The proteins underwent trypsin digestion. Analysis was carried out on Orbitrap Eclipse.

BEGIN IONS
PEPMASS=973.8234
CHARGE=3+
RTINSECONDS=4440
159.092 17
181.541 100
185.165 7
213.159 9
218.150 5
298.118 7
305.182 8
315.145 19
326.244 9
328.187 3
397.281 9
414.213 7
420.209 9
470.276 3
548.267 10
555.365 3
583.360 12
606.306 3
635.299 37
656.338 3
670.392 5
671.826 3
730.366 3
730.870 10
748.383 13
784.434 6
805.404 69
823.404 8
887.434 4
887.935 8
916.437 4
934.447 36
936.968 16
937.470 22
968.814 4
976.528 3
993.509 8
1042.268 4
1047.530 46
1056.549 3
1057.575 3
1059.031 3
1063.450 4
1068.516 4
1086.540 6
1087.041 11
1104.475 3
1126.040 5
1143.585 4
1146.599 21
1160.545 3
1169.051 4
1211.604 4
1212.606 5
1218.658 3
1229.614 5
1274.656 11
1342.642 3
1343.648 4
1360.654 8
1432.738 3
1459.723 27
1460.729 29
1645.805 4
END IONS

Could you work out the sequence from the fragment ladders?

For precursor m/z 973.8234 and charge 3+: neutral mass 2918.448 Da.

y series, C-terminal end first, starting from the mass of water plus a proton (19.018):
y2 218.150: +199.132 = perhaps A + K (order unknown)
y3 305.182: +87.032 = S
y4 420.209: +115.027 = D
y5 548.267: +128.058 = Q
y6 635.299: +87.032 = S
y7 748.383: +113.084 = L/I
y8 805.404: +57.021 = G
y9 934.447: +129.043 = E
y10 1047.530: +113.083 = L/I
y11 1146.599: +99.069 = V
y12 1274.656: +128.057 = Q
y13 1460.729: +186.073 = W
From the final y ion to the whole peptide (MH+): 1458.73 = an open gap

b series | from N-terminus | start H+ (1.007):
b2 213.159: +212.152 = perhaps L/I + V (order unknown)
b3 326.244: +113.085 = L/I
b4 397.281: +71.037 = A
b5 583.360: +186.079 = W
b6 670.392: +87.032 = S
b ion 784.434: +114.042 = a gap consistent with N, or G + G
b ion 1229.614: +445.180 = an open gap
b ion 1360.654: +131.040 = M
b ion 1459.723: +99.069 = V
b ion 1645.805: +186.082 = W

Putting the steps together: [gap 212.152]LAWS[gap 114.042][gap 445.180]MVWQVLEGLSQDS[gap 199.132]. This is not a full sequence. Any L could be I.

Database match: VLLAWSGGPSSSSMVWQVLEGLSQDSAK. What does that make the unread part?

212.152 = VL (calculated 212.152)
114.042 = GG (calculated 114.043)
445.180 = PSSSS (calculated 445.181)
199.132 = AK (calculated 199.132)
Calculated mass 2918.448 Da; observed 2918.448 Da.

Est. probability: 99%
Annotation:
ion	m/z
y8+	805.40
y10+	1047.53
y6+	635.30
y9+	934.45
y13+	1460.73
b15+	1459.72
y11+	1146.60
internal-WQ	315.15
imm W	159.09
y7+	748.38
b5+	583.36
y12+	1274.66
y13++	730.87
y5+	548.27
b4+	397.28
y4+	420.21
b3+	326.24
b2+	213.16
y3+	305.18
b14+	1360.65
internal-VWQ	414.21
a2+	185.17
b8+	784.43
b13+	1229.61
y2+	218.15
b6+	670.39
b13-H2O+ M+1	1212.61
b13-H2O+	1211.60
y20++	1068.52
b14-H2O+ M+1	1343.65
y23++	1169.05
y9-H2O+	916.44
b16+	1645.81
y7-H2O+	730.37
b14-H2O+	1342.64
a5+	555.37
y23-NH3++	1160.55